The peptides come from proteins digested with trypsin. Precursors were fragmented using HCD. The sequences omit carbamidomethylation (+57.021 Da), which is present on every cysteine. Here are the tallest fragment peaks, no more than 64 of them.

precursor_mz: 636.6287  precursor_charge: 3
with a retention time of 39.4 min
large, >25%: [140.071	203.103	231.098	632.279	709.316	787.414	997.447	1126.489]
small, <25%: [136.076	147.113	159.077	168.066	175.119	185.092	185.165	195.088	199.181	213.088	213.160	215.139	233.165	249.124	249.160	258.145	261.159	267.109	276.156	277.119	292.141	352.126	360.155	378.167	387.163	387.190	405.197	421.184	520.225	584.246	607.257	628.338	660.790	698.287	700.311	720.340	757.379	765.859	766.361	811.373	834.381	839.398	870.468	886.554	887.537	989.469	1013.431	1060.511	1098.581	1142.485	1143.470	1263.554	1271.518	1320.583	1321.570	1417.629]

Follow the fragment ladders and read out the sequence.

Since the precursor at m/z 636.6287 has charge 3+, its neutral mass is 1906.864 Da.

Start at 19.018 (water plus a proton) and follow the y series from the C-terminus:
y1 147.113: +128.095 = K
y2 276.156: +129.043 = E
y3 405.197: +129.041 = E
y4 520.225: +115.028 = D
y5 607.257: +87.032 = S
y6 720.340: +113.083 = L/I
y7 834.381: +114.041 = N
y8 997.447: +163.066 = Y
y9 1126.489: +129.042 = E
y10 1263.554: +137.065 = H
y11 1320.583: +57.029 = G
y12 1417.629: +97.046 = P
The gap from the last y ion to the whole peptide (MH+) is 490.24, which corresponds to an unassigned stretch

Take a proton (1.007) as the start and read the b series from the N-terminus:
b2 231.098: +230.091 = a gap that fits E + T, or M + V (order open)
b3 378.167: +147.069 = F

Joining the ladders at b 378.167 and y 1417.629: 113.08 = L/I

From these steps alone: [gap 230.091]FLPGHEYNLSDEEK. Leu and Ile weigh the same, so both are written L.

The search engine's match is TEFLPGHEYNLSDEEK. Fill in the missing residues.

Gap 230.091 -> TE (230.090)
Peptide mass: 1906.858 Da (calculated).

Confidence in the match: very strong
Peaks accounted for:
136.076,immonium Y
147.113,y1
195.088,internal-GH
203.103,y3²⁺
213.088,b2-H2O
231.098,b2
233.165,internal-FL-CO
249.124,internal-EF-CO
258.145,y2-H2O
261.159,internal-FL
267.109,internal-HE
276.156,y2
277.119,internal-EF
292.141,internal-PGH
360.155,b3-H2O
378.167,b3
387.190,y3-H2O
405.197,y3
421.184,internal-PGHE
520.225,y4
584.246,internal-PGHEY
607.257,y5
632.279,y10²⁺
660.790,y11²⁺
698.287,internal-PGHEYN
700.311,y12-H2O²⁺
709.316,y12²⁺
720.340,y6
765.859,y13²⁺
766.361,y13²⁺+i
834.381,y7
839.398,y14²⁺
997.447,y8
1126.489,y9
1263.554,y10
1320.583,y11
1417.629,y12